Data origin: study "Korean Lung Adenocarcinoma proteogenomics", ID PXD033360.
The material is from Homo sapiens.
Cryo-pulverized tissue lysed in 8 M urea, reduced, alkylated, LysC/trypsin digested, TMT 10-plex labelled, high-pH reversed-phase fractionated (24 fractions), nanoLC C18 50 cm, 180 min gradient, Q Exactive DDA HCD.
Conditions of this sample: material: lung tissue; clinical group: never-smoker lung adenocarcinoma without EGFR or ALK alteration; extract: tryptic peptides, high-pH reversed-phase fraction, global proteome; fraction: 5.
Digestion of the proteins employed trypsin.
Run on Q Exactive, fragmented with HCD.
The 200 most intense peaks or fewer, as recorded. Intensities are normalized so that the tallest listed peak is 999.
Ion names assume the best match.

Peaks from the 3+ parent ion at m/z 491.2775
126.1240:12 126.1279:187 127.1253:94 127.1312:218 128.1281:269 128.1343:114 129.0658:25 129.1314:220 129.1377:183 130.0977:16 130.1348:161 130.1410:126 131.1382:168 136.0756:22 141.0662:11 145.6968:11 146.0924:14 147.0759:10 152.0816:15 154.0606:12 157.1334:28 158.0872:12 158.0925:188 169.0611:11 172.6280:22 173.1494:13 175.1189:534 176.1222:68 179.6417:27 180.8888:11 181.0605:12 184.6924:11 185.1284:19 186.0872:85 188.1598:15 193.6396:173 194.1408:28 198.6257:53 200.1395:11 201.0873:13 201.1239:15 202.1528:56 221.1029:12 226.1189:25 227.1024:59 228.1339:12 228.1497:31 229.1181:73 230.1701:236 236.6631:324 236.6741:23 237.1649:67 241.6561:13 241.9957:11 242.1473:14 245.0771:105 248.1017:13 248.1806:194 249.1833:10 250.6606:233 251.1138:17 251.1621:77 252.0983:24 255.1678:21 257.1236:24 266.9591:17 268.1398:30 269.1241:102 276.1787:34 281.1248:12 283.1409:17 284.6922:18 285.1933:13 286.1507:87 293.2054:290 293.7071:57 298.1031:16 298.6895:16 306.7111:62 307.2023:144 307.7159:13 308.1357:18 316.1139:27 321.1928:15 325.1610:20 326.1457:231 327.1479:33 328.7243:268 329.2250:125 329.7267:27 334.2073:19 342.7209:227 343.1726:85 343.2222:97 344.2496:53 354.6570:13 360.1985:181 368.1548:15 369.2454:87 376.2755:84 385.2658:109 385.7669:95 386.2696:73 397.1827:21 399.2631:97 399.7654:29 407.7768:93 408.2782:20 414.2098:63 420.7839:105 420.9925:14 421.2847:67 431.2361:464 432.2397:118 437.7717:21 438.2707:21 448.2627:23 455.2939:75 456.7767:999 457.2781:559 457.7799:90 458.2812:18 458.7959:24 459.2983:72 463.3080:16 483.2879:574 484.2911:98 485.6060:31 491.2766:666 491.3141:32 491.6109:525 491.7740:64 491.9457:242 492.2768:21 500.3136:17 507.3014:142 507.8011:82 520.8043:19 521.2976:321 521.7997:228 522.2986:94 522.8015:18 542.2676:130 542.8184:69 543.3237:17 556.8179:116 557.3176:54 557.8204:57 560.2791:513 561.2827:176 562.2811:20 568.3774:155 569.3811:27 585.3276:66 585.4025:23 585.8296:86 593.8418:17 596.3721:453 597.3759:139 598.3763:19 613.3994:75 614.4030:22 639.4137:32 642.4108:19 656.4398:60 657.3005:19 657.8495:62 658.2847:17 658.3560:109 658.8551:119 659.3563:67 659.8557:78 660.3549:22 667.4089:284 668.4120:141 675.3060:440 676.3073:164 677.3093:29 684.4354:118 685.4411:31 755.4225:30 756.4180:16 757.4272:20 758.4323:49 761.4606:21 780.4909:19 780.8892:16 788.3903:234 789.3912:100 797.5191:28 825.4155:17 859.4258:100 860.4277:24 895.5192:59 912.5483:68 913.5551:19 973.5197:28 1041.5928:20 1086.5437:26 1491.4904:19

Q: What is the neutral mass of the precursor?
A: It is 1470.811 Da, since (m/z − 1.00728) × 3 gives that value.

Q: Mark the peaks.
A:
175.1189 y1
360.1985 y3
431.2361 y4
560.2791 y5
675.3060 y6
788.3903 y7
859.4258 y8
1086.5437 y10
193.6396 b1(2+)
500.3136 b2
250.6606 b2(2+)
613.3994 b3
307.2023 b3(2+)
684.4354 b4
342.7209 b4(2+)
797.5191 b5
399.2631 b5(2+)
912.5483 b6
456.7767 b6(2+)
1041.5928 b7
521.2976 b7(2+)
556.8179 b8(2+)
585.3276 b9(2+)
158.0925 y1-NH3
286.1507 y2-NH3
343.1726 y3-NH3
414.2098 y4-NH3
542.2676 y5-H2O
657.3005 y6-H2O
658.2847 y6-NH3
483.2879 b2-NH3
241.6561 b2-H2O(2+)
242.1473 b2-NH3(2+)
596.3721 b3-NH3
298.6895 b3-NH3(2+)
667.4089 b4-NH3
334.2073 b4-NH3(2+)
780.4909 b5-NH3
895.5192 b6-NH3
448.2627 b6-NH3(2+)
585.4025 a3
656.4398 a4
485.6060 parent-NH3(3+)
491.2766 parent(3+)
129.0658 int(AG)
157.1334 int(LA-CO)
185.1284 int(LA)
186.0872 int(GQ)
200.1395 int(NL-CO)
201.0873 int(EA)
201.1239 int(LD-CO)
228.1339 int(NL)
229.1181 int(LD)
245.0771 int(DE)
257.1236 int(AGQ)
298.1031 int(DEA-H2O)
316.1139 int(DEA)
230.1701 intact tag
126.1240 reporter ion
126.1279 reporter ion
127.1253 reporter ion
127.1312 reporter ion
128.1281 reporter ion
128.1343 reporter ion
129.1314 reporter ion
129.1377 reporter ion
130.1348 reporter ion
130.1410 reporter ion
131.1382 reporter ion
176.1222 y1 iso1
194.1408 b1(2+) iso1
251.1621 b2(2+) iso1
343.2222 b4(2+) iso1
399.7654 b5(2+) iso1
432.2397 y4 iso1
457.2781 b6(2+) iso1
457.7799 b6(2+) iso2
458.2812 b6(2+) iso3
484.2911 b2-NH3 iso1
491.6109 parent(3+) iso1
491.9457 parent(3+) iso2
492.2768 parent(3+) iso3
521.7997 b7(2+) iso1
522.2986 b7(2+) iso2
522.8015 b7(2+) iso3
557.3176 b8(2+) iso1
557.8204 b8(2+) iso2
561.2827 y5 iso1
562.2811 y5 iso2
585.8296 b9(2+) iso1
597.3759 b3-NH3 iso1
598.3763 b3-NH3 iso2
614.4030 b3 iso1
668.4120 b4-NH3 iso1
676.3073 y6 iso1
677.3093 y6 iso2
685.4411 b4 iso1
789.3912 y7 iso1
860.4277 y8 iso1
913.5551 b6 iso1

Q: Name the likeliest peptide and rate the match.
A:
* (tmt)-RNLALDEAGQR, 99%

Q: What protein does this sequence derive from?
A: Plasma membrane ascorbate-dependent reductase CYBRD1 (CYBRD1, Q53TN4), residues 273 to 283.

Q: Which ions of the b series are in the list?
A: b1, b2, b3, b4, b5, b6, b7, b8 and b9.